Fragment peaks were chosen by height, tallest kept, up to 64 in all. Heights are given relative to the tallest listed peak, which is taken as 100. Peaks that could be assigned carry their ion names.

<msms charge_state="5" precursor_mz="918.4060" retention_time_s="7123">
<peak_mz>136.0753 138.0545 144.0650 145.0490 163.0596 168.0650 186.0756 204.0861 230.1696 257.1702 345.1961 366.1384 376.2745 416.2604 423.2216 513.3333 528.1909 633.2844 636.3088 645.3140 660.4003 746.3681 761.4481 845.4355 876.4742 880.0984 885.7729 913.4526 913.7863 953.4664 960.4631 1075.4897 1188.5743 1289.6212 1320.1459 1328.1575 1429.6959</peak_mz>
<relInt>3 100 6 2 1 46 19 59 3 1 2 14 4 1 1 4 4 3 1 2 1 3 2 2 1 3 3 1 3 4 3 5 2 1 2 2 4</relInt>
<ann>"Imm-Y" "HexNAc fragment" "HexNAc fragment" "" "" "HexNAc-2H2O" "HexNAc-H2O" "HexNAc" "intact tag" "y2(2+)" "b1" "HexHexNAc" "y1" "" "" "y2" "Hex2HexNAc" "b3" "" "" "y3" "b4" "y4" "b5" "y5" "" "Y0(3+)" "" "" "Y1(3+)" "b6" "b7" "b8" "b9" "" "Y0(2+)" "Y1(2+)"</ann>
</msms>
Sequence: (+229.16)-DQC(+57.02)IVDDITYNVNDTFHK(+229.16) carrying about 1931 Da of N-glycan of unsettled composition, taking the precursor as the M+2 isotope peak - fairly high
Neutral mass: 4586.994 Da

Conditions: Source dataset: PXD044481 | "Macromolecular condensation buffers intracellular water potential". Sample source (organism): Mus musculus. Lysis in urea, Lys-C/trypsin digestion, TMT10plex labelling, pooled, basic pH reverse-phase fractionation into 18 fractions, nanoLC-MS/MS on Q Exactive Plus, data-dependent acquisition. Experimental condition: material: primary lung fibroblasts; tmt channels: control, hypoosmotic, hyperosmotic, low temperature, high temperature (duplicates) mixed in one run. Protease for the digest: trypsin. Tandem mass spectra were obtained by HCD.